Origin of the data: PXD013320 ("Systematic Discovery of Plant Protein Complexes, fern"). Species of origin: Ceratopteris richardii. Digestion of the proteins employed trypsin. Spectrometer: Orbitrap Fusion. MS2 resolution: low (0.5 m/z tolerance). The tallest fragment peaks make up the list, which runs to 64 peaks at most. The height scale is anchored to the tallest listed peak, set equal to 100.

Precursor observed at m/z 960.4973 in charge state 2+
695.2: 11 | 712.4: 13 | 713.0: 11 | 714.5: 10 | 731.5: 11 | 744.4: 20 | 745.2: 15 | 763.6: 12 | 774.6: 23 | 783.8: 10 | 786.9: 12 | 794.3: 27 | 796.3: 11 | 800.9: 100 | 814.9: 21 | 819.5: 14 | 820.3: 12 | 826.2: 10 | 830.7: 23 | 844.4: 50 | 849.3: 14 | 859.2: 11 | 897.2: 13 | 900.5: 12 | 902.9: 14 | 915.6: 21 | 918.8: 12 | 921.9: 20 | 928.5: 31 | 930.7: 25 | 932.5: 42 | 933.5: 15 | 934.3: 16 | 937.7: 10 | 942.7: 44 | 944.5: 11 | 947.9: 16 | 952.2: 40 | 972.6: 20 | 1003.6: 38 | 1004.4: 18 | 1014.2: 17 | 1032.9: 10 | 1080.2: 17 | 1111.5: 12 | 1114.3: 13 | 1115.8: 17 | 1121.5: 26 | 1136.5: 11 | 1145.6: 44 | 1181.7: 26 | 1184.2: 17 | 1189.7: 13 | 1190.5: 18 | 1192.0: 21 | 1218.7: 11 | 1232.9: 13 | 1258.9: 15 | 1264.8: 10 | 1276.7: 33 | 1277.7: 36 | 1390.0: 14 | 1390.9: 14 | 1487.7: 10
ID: LFVGNLSWAIDDATLER
Conf.: 0.90
Modified residues: none; Protein: RRM domain-containing protein (KP509_38G067800, A0A8T2Q5J2); Neutral mass: 1918.980 Da; Order not shown by the fragments: L1-F2, V3-L6, D11-R17
Fragment assignments: y7 (819.5), y8 (932.5), y9 (1003.6), y10 (1189.7), y11 (1276.7), y15++ (830.7), b7 (731.5), b7-NH3 (714.5), b8-NH3 (900.5), y8 iso1 (933.5), y9 iso1 (1004.4)